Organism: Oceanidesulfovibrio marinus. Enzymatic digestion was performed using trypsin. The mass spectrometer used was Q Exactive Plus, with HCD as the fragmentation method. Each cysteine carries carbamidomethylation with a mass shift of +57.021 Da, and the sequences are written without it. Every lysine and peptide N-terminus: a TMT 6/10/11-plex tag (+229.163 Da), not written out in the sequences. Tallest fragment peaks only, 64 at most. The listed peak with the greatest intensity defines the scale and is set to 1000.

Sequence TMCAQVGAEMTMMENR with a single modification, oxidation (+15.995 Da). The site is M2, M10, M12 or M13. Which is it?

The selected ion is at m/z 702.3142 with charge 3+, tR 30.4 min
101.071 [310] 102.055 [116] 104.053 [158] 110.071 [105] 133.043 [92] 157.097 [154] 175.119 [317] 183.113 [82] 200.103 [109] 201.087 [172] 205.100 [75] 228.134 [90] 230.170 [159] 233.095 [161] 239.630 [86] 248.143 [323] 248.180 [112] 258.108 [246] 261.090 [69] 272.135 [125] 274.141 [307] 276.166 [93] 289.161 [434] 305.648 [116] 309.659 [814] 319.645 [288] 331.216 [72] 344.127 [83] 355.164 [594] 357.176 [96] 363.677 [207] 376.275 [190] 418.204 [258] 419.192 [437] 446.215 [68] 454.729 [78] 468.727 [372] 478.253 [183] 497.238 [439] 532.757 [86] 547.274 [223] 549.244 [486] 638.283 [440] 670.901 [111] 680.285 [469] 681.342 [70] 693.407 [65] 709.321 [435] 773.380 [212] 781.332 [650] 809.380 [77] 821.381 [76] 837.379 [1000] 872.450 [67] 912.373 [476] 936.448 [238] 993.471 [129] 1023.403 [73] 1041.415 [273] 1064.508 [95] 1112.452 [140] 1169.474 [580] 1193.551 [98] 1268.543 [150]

The peptide is TM(+15.99)CAQVGAEMTMMENR; the site is M2. Localization to M2 is in line with b5+ at 837.379, y7+ at 912.373 and y10+ at 1169.474; localization to M10 is not. Putting the modification on M2 matches y6+ at 781.332, b5+ at 837.379 and y10+ at 1169.474; putting it on M12 does not. Localization to M2 is in line with y6+ at 781.332, b5+ at 837.379 and y10+ at 1169.474; localization to M13 is not.

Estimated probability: 99%
Annotated peaks: 175.12 = y1+ | 289.16 = y2+ | 418.20 = y3+ | 549.24 = y4+ | 680.29 = y5+ | 781.33 = y6+ | 912.37 = y7+ | 1041.42 = y8+ | 1112.45 = y9+ | 1169.47 = y10+ | 1268.54 = y11+ | 331.22 = b1+ | 478.25 = b2+ | 638.28 = b3+ | 709.32 = b4+ | 837.38 = b5+ | 936.45 = b6+ | 993.47 = b7+ | 1064.51 = b8+ | 1193.55 = b9+ | 272.14 = y2-NH3+ | 1023.40 = y8-H2O+ | 773.38 = b5-CH4SO+ | 872.45 = b6-CH4SO+ | 809.38 = a5+ | 157.10 = int(VG) | 200.10 = int(AQ) | 201.09 = int(AE) | 205.10 = int(MT-CO) | 228.13 = int(QV) | 233.10 = int(MT) | 258.11 = int(GAE) | 261.09 = int(EM) | 357.18 = int(VGAE) | 101.07 = immonium Q | 102.06 = immonium E | 104.05 = immonium M | 133.04 = immonium C(cam) | 230.17 = whole tag